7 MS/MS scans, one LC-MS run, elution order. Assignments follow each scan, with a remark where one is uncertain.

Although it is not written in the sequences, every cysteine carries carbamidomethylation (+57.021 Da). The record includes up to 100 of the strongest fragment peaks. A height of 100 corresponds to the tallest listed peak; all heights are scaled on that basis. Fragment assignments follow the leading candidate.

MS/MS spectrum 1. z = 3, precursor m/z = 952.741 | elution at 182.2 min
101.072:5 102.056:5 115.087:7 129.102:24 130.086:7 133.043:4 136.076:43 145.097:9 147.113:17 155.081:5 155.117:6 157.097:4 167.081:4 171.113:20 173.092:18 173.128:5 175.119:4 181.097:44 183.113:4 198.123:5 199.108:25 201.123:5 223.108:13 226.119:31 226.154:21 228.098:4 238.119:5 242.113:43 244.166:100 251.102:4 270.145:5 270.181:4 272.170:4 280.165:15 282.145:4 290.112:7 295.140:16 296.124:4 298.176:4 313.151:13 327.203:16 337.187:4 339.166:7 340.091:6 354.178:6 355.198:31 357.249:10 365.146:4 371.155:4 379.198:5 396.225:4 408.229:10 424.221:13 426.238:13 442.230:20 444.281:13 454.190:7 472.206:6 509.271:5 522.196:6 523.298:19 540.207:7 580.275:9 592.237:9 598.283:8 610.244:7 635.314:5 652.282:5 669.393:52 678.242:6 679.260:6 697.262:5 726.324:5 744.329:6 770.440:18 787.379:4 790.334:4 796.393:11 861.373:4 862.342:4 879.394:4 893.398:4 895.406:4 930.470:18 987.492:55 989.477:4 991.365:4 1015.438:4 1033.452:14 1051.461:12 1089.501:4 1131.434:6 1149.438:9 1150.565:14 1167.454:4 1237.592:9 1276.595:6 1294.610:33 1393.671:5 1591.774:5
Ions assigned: 147.113 -> y(1) +K, 244.166 -> y(2) +P, 357.249 -> y(3) +L, 444.281 -> y(4) +S, 669.393 -> y(6) +PQ, 770.440 -> y(7) +T, 930.470 -> y(8) +C, 987.492 -> y(9) +G, 1150.565 -> y(10) +Y, 1237.592 -> y(11) +S, 1294.610 -> y(12) +G, 1393.671 -> y(13) +V, 1591.774 -> y(15) +PT, 796.393 -> y(15) 2+, 173.092 -> b(2) +TA, 340.091 -> b(3) +S[Phospho], 540.207 -> b(5) +IS, 129.102 -> y(1)-H2O, 130.086 -> y(1)-NH3, 226.154 -> y(2)-H2O, 1276.595 -> y(12)-H2O, 155.081 -> b(2)-H2O, 242.113 -> b(3)-H3PO4, 355.198 -> b(4)-H3PO4, 442.230 -> b(5)-H3PO4, 522.196 -> b(5)-H2O, 1167.454 -> b(12)-H3PO4, 145.097 -> a(2), 157.097 -> internal-VG, 171.113 -> internal-TP-CO, 173.128 -> internal-IS-CO, 181.097 -> internal-TP-H2O, 183.113 -> internal-IS-H2O, 198.123 -> internal-PQ-CO, 199.108 -> internal-TP, 201.123 -> internal-IS, 223.108 -> internal-SY-CO, 226.119 -> internal-PQ, 251.102 -> internal-SY, 280.165 -> internal-PTV-H2O, 295.140 -> internal-PQS-H2O, 298.176 -> internal-PTV, 313.151 -> internal-PQS, 365.146 -> internal-GSYG, 371.155 -> internal-PSEG, 426.238 -> internal-PQSL, 472.206 -> internal-PSEGT, 101.072 -> Imm-Q, 102.056 -> Imm-E, 133.043 -> Imm-C(cam), 136.076 -> Imm-Y
Best hit: TAS[Phospho]ISSS[Phospho]PSEGTPTVGSYGCTPQSLPK
Assignment confidence: 60%
Other contenders: TAS[Phospho]ISSSPSEGT[Phospho]PTVGSYGCTPQSLPK (15%); TAS[Phospho]ISSSPS[Phospho]EGTPTVGSYGCTPQSLPK (10%); TAS[Phospho]ISS[Phospho]SPSEGTPTVGSYGCTPQSLPK (5%)
The peaks do not settle the modification site.

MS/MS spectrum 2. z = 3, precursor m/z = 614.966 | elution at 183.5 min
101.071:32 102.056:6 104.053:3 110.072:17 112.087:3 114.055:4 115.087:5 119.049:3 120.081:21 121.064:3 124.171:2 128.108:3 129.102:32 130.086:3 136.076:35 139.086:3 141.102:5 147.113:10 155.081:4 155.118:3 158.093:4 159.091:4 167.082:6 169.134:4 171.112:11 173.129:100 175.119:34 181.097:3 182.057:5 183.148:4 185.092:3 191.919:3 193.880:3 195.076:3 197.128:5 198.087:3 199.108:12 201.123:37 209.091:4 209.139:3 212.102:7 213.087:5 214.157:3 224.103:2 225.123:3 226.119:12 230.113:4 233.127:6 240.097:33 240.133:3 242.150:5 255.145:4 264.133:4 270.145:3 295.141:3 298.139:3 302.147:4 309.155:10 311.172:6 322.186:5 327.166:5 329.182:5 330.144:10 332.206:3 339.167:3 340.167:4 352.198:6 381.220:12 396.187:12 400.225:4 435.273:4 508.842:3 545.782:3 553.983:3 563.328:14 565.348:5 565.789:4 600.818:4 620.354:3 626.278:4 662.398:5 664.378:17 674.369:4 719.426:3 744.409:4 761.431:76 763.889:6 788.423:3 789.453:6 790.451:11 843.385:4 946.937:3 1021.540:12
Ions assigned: 175.119 -> y(1) +R, 322.186 -> y(2) +F, 435.273 -> y(3) +L, 563.328 -> y(4) +Q, 664.378 -> y(5) +T, 761.431 -> y(6) +P, 381.220 -> y(6) 2+, 1021.540 -> y(8) +PY, 201.123 -> b(2) +TV, 329.182 -> b(3) +Q, 158.093 -> y(1)-NH3, 744.409 -> y(6)-NH3, 545.782 -> y(9)-H3PO4 2+, 311.172 -> b(3)-H2O, 173.129 -> a(2), 171.112 -> internal-PT-CO, 181.097 -> internal-PT-H2O, 199.108 -> internal-PT, 212.102 -> internal-TQ-H2O, 214.157 -> internal-QL-CO, 226.119 -> internal-QP, 230.113 -> internal-TQ, 242.150 -> internal-QL, 309.155 -> internal-QPT-H2O, 327.166 -> internal-QPT, 101.071 -> Imm-Q, 112.087 -> Imm-R-NH3, 120.081 -> Imm-F, 136.076 -> Imm-Y
Best hit: TVQPTQS[Phospho]PYPTQLFR
Assignment confidence: 95%

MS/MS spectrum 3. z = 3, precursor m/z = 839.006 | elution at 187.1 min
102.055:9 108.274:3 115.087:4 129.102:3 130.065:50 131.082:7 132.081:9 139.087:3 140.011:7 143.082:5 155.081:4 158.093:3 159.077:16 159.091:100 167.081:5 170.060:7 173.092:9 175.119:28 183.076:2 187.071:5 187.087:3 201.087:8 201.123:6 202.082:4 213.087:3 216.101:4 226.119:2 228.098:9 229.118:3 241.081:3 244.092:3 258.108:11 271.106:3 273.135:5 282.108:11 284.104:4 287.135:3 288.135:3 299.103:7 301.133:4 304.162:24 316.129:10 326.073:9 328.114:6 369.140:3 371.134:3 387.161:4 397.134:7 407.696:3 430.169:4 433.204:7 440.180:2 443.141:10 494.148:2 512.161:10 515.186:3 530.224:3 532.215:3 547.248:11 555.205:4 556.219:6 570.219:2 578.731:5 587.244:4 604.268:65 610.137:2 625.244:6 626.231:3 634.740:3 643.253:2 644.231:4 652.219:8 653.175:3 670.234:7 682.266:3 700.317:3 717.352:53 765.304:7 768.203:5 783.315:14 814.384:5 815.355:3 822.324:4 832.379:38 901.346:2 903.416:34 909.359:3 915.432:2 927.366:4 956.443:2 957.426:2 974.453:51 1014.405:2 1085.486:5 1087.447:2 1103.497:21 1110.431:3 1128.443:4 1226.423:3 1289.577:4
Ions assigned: 175.119 -> y(1) +R, 304.162 -> y(2) +E, 433.204 -> y(3) +E, 547.248 -> y(4) +N, 604.268 -> y(5) +G, 717.352 -> y(6) +L, 832.379 -> y(7) +D, 903.416 -> y(8) +A, 974.453 -> y(9) +A, 1103.497 -> y(10) +E, 1289.577 -> y(11) +W, 159.077 -> b(2) +SA, 326.073 -> b(3) +S[Phospho], 653.175 -> b(6) +PDD, 768.203 -> b(7) +D, 1226.423 -> b(12), 158.093 -> y(1)-NH3, 287.135 -> y(2)-NH3, 530.224 -> y(4)-NH3, 587.244 -> y(5)-NH3, 815.355 -> y(7)-NH3, 956.443 -> y(9)-H2O, 957.426 -> y(9)-NH3, 1085.486 -> y(10)-H2O, 228.098 -> b(3)-H3PO4, 440.180 -> b(5)-H3PO4, 555.205 -> b(6)-H3PO4, 670.234 -> b(7)-H3PO4, 783.315 -> b(8)-H3PO4, 927.366 -> b(10)-H3PO4, 1014.405 -> b(11)-H3PO4, 1128.443 -> b(12)-H3PO4, 131.082 -> a(2), 115.087 -> internal-AA-CO, 143.082 -> internal-AA, 173.092 -> internal-EA-CO, 183.076 -> internal-EA-H2O, 187.071 -> internal-AD, 201.087 -> internal-EA, 201.123 -> internal-DL-CO, 202.082 -> internal-SN, 213.087 -> internal-PD, 229.118 -> internal-DL, 244.092 -> internal-NE, 258.108 -> internal-AAD, 288.135 -> internal-WE-CO, 316.129 -> internal-WE, 328.114 -> internal-PDD, 430.169 -> internal-NWE, 443.141 -> internal-PDDD, 102.055 -> Imm-E, 159.091 -> Imm-W
Best hit: SAS[Phospho]PDDDLGSSNWEAADLGNEER
Assignment confidence: 98%

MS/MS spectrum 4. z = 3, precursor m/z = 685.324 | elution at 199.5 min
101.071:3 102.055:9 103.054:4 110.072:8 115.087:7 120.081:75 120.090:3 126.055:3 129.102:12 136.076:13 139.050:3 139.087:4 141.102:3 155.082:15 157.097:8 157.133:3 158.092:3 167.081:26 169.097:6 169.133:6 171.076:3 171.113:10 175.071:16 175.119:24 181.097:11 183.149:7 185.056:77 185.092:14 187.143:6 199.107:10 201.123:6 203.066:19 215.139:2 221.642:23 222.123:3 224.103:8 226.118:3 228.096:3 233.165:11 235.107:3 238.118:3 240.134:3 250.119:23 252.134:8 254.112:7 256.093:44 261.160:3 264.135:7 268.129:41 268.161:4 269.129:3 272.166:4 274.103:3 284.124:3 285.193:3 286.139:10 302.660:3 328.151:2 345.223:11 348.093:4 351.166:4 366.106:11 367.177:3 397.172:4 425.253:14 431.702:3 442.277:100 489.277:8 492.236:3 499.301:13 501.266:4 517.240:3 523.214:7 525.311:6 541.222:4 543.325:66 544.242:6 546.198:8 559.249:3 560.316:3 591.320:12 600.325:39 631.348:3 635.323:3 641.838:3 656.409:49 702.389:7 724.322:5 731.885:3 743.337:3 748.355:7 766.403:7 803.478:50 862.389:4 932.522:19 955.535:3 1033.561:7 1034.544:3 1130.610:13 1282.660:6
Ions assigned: 175.119 -> y(1) +R, 345.223 -> y(3) +GL, 442.277 -> y(4) +P, 221.642 -> y(4) 2+, 543.325 -> y(5) +T, 272.166 -> y(5) 2+, 656.409 -> y(6) +L, 803.478 -> y(7) +F, 932.522 -> y(8) +E, 1033.561 -> y(9) +T, 1130.610 -> y(10) +P, 203.066 -> b(2) +DS, 274.103 -> b(3) +A, 158.092 -> y(1)-NH3, 425.253 -> y(4)-NH3, 525.311 -> y(5)-H2O, 600.325 -> y(11)-H3PO4 2+, 185.056 -> b(2)-H2O, 256.093 -> b(3)-H2O, 541.222 -> b(6)-H2O, 175.071 -> a(2), 141.102 -> internal-AP-CO, 155.082 -> internal-PG, 157.097 -> internal-PS-CO, 167.081 -> internal-PS-H2O, 169.097 -> internal-AP, 171.113 -> internal-GL, 181.097 -> internal-TP-H2O, 185.092 -> internal-PS, 187.143 -> internal-LT-CO, 199.107 -> internal-TP, 215.139 -> internal-LT, 233.165 -> internal-FL-CO, 261.160 -> internal-FL, 268.129 -> internal-PST-H2O, 286.139 -> internal-PST, 328.151 -> internal-PTE, 348.093 -> internal-PTS[Phospho]-H2O, 366.106 -> internal-PTS[Phospho], 102.055 -> Imm-E, 120.081 -> Imm-F
Best hit: DSAPSTPTS[Phospho]PTEFLTPGLR
Assignment confidence: 95%

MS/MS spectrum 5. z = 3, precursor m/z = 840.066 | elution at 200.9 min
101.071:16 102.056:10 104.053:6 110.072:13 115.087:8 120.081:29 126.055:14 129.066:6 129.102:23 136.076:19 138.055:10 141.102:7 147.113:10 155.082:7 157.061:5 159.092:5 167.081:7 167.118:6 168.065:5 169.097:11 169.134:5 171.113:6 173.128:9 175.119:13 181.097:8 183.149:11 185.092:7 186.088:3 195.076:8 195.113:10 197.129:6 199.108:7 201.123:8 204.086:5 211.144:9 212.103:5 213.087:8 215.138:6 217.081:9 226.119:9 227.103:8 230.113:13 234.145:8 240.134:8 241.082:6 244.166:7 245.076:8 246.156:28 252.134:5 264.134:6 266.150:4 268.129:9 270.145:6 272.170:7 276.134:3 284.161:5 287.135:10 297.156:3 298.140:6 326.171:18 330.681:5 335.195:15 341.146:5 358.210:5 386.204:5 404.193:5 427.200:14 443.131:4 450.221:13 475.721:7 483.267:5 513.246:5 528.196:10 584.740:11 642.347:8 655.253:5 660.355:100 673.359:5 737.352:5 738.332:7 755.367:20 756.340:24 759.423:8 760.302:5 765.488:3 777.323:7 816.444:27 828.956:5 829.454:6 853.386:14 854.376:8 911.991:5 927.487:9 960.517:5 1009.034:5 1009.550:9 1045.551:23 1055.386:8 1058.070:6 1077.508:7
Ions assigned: 147.113 -> y(1) +K, 234.145 -> y(2) +S, 335.195 -> y(3) +T, 450.221 -> y(4) +D, 660.355 -> y(6) +PL, 330.681 -> y(6) 2+, 759.423 -> y(7) +V, 816.444 -> y(8) +G, 1045.551 -> y(10) +TQ, 276.134 -> b(2) +QF, 443.131 -> b(3) +S[Phospho], 129.102 -> y(1)-H2O, 642.347 -> y(6)-H2O, 777.323 -> b(7)-H3PO4, 1055.386 -> b(9)-H2O, 101.071 -> a(1), 287.135 -> internal-TQG, 326.171 -> internal-PLD, 386.204 -> internal-TQGV, 104.053 -> Imm-M, 120.081 -> Imm-F
Best hit: QFS[Phospho]PTM[Oxidation]SPTLSSITQGVPLDTSK
Assignment confidence: 65%
Other contenders: QFSPTM[Oxidation]S[Phospho]PTLSSITQGVPLDTSK (25%)
The peaks do not settle the modification site.

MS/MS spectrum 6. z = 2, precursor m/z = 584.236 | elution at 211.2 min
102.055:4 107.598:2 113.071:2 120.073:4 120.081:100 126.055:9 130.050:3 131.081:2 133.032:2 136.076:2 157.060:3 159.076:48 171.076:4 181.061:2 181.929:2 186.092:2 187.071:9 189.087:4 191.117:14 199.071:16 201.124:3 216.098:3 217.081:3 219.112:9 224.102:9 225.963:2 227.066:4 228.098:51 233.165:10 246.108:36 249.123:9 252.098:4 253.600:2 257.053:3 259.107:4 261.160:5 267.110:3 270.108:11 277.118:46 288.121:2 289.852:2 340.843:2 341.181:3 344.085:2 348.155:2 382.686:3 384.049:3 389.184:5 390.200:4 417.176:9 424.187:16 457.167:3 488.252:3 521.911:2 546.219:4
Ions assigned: 257.053 -> y(2) +S[Phospho]A, 344.085 -> y(3) +S, 457.167 -> y(4) +L, 217.081 -> b(2) +ES, 288.121 -> b(3) +A, 159.076 -> y(2)-H3PO4, 246.108 -> y(3)-H3PO4, 199.071 -> b(2)-H2O, 270.108 -> b(3)-H2O, 417.176 -> b(4)-H2O, 546.219 -> b(5)-H2O, 102.055 -> a(1), 189.087 -> a(2), 191.117 -> internal-AF-CO, 201.124 -> internal-LS, 219.112 -> internal-AF, 233.165 -> internal-FL-CO, 249.123 -> internal-FE-CO, 259.107 -> internal-FE-H2O, 261.160 -> internal-FL, 277.118 -> internal-FE, 348.155 -> internal-AFE, 390.200 -> internal-EFL, 424.187 -> internal-FEF, 120.081 -> Imm-F
Best hit: ESAFEFLSS[Phospho]A
Assignment confidence: 95%

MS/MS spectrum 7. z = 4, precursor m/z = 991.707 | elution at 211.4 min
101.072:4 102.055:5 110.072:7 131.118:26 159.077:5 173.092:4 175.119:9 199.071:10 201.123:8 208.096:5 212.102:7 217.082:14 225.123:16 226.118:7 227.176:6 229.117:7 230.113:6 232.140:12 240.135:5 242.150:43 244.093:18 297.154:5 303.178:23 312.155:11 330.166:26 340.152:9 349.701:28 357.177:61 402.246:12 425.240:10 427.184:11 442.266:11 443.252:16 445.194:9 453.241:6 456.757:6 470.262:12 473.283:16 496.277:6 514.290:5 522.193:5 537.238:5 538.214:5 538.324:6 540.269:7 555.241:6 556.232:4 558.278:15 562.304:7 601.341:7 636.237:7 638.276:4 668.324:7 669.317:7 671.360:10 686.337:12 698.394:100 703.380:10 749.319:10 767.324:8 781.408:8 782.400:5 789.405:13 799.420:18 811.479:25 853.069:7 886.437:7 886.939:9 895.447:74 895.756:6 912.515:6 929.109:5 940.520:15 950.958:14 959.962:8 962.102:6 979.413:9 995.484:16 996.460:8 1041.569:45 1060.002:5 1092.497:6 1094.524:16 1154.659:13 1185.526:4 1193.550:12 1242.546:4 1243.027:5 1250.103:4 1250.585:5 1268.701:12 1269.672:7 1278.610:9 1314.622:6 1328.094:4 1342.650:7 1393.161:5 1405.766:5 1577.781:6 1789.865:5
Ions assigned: 175.119 -> y(1) +R, 232.140 -> y(2) +G, 303.178 -> y(3) +A, 402.246 -> y(4) +V, 473.283 -> y(5) +A, 601.341 -> y(6) +Q, 698.394 -> y(7) +P, 349.701 -> y(7) 2+, 811.479 -> y(8) +L, 940.520 -> y(9) +E, 1041.569 -> y(10) +T, 1154.659 -> y(11) +I, 1268.701 -> y(12) +N, 1405.766 -> y(13) +H, 703.380 -> y(13) 2+, 789.405 -> y(15) 2+ +GD, 895.447 -> y(17) 2+ +PD, 959.962 -> y(18) 2+ +E, 995.484 -> y(19) 2+ +A, 1060.002 -> y(20) 2+ +E, 242.150 -> b(2) +LQ, 357.177 -> b(3) +D, 470.262 -> b(4) +I, 686.337 -> b(6) +SE, 799.420 -> b(7) +L, 1269.672 -> b(13), 886.437 -> y(17)-H2O 2+, 886.939 -> y(17)-NH3 2+, 950.958 -> y(18)-H2O 2+, 1094.524 -> y(21)-H3PO4 2+, 1242.546 -> y(23)-H3PO4 2+, 225.123 -> b(2)-NH3, 340.152 -> b(3)-NH3, 540.269 -> b(5)-NH3, 668.324 -> b(6)-H2O, 781.408 -> b(7)-H2O, 782.400 -> b(7)-NH3, 442.266 -> a(4), 159.077 -> internal-TG, 173.092 -> internal-AT, 199.071 -> internal-SE-H2O, 201.123 -> internal-IS, 212.102 -> internal-ATG-H2O, 217.082 -> internal-SE, 226.118 -> internal-PQ, 227.176 -> internal-LL, 229.117 -> internal-DI, 230.113 -> internal-ATG, 244.093 -> internal-QD, 297.154 -> internal-PQA, 312.155 -> internal-ISE-H2O, 330.166 -> internal-ISE, 427.184 -> internal-EAEP, 443.252 -> internal-ISEL, 445.194 -> internal-DISE, 522.193 -> internal-PDGDH, 636.237 -> internal-PDGDHN, 101.072 -> Imm-Q, 102.055 -> Imm-E, 110.072 -> Imm-H
Best hit: LQDISELLATGAGLS[Phospho]ES[Phospho]EAEPDGDHNITELPQAVAGR
Assignment confidence: 70%
Other contenders: LQDISELLAT[Phospho]GAGLSES[Phospho]EAEPDGDHNITELPQAVAGR (20%); LQDISELLAT[Phospho]GAGLS[Phospho]ESEAEPDGDHNITELPQAVAGR (5%)
The peaks do not settle the modification site.

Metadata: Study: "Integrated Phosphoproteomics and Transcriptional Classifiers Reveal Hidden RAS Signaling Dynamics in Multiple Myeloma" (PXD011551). Species sampled: Homo sapiens. Recorded for this sample: health: multiple myeloma; strain: AMO-1; extract: phosphopeptide enrichment (Fe3+-IMAC). Cleaved with trypsin. Instrument = Q Exactive Plus; fragmentation = HCD.